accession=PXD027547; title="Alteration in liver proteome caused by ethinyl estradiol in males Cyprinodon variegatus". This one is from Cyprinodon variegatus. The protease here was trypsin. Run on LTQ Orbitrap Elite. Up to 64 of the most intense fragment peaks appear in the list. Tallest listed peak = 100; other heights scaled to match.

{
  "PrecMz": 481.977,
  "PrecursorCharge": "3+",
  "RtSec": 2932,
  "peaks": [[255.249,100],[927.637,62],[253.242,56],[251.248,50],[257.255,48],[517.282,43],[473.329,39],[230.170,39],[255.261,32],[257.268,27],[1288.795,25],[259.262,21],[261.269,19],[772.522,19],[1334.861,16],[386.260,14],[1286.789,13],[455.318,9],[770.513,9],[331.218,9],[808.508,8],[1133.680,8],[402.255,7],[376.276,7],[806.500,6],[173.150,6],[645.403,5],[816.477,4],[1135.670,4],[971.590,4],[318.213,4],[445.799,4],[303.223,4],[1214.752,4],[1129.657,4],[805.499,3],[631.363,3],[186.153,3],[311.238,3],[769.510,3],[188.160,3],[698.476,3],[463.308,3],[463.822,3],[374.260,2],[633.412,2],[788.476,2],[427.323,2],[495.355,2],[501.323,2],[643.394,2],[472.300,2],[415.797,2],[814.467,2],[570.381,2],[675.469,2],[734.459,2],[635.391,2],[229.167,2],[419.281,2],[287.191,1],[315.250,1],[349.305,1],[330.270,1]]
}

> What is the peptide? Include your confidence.
  [TMT6plex]-TADPK[TMT6plex]PK[TMT6plex] (firm, 99%)

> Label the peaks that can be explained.
230.170: intact tag, 303.223: a1+, 331.218: b1+, 374.260: a2+, 376.276: y1+, 402.255: b2+, 415.797: y3++, 455.318: y2-H2O+, 473.329: y2+, 517.282: b3+, 927.637: y4+, 971.590: b5+

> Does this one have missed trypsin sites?
Missed sites: 0.

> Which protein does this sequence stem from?
Glutathione S-transferase (A0A3Q2GP25), residues 112 to 118.

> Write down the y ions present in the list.
y1, y2, y3 and y4.

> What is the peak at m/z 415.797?
The ion observed at m/z 415.797 is y3++. It represents the last 3 residues (KPK), charge 2+.